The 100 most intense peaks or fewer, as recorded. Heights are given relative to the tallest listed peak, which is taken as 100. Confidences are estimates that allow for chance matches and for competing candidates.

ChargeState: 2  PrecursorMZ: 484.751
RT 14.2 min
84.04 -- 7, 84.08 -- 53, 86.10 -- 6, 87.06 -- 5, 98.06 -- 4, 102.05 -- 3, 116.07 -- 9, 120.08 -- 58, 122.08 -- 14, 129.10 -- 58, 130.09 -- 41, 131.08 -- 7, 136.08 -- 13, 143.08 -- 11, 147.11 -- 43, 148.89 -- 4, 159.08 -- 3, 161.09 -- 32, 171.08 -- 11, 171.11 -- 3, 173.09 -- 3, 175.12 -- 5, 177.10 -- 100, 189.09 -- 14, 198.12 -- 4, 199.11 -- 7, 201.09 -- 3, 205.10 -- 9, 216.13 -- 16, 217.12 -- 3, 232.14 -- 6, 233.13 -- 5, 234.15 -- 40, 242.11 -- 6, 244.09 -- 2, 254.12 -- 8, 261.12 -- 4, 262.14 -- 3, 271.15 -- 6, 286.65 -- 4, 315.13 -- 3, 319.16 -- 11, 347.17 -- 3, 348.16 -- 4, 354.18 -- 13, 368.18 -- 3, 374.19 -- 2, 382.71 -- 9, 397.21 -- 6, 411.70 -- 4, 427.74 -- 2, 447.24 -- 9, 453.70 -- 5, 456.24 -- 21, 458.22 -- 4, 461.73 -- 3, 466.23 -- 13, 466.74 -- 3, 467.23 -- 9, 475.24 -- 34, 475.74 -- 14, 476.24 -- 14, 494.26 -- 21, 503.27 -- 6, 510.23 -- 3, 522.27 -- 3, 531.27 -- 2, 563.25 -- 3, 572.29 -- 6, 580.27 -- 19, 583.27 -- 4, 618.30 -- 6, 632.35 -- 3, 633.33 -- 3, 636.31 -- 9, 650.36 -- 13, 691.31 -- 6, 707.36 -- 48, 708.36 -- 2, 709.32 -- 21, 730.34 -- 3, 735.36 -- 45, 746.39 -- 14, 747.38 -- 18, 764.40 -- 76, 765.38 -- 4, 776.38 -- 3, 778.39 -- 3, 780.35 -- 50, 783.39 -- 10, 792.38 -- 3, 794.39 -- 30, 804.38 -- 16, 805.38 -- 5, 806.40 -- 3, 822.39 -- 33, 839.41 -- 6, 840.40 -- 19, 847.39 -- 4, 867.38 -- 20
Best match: GFNRPYSK
Chance of being right: 0.99
Elemental formula: C44H65N13O12
Share of listed intensity explained: 66%
Bonds covered: 7 of 7
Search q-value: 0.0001
From protein: PPIase cyclophilin-type domain-containing protein (KIW84_041491, A0A9D4XD10)
Stretches of unproven order: none
Explained peaks: a2 (177.10); y6 (764.40); y1-18 (129.10); immonium F (120.08); immonium K-17 (84.08); a6 (707.36); b6 (735.36); y1 (147.11); y1-17 (130.09); y2 (234.15); b4 (475.24); b7 (822.39); a7 (794.39); y4 (494.26); y7^2 (456.24); y6-17 (747.38); y2-18 (216.13); b7-18 (804.38); y6-18 (746.39); b4 iso1 (476.24); y5 (650.36); immonium Y (136.08); b2 (205.10); y6^2 (382.71); a4 (447.24); int. NR (271.15); b5 (572.29); y3 (397.21); int. PY-28 (233.13); immonium N (87.06); b7-18 iso1 (805.38); int. PYS (348.16); b7^2 (411.70); b5^2 (286.65); b4-17 (458.22); int. PY (261.12); y5-17 (633.33); b6^2 (368.18); y2-17 (217.12); y5-18 (632.35); y6-17^2 (374.19); a6 iso1 (708.36); int. NRPY (531.27)

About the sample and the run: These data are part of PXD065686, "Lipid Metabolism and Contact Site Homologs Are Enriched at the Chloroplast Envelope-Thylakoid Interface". The sample was prepared from Lathyrus oleraceus. Proteins were subjected to digestion with trypsin. For these measurements the instrument was Orbitrap Eclipse.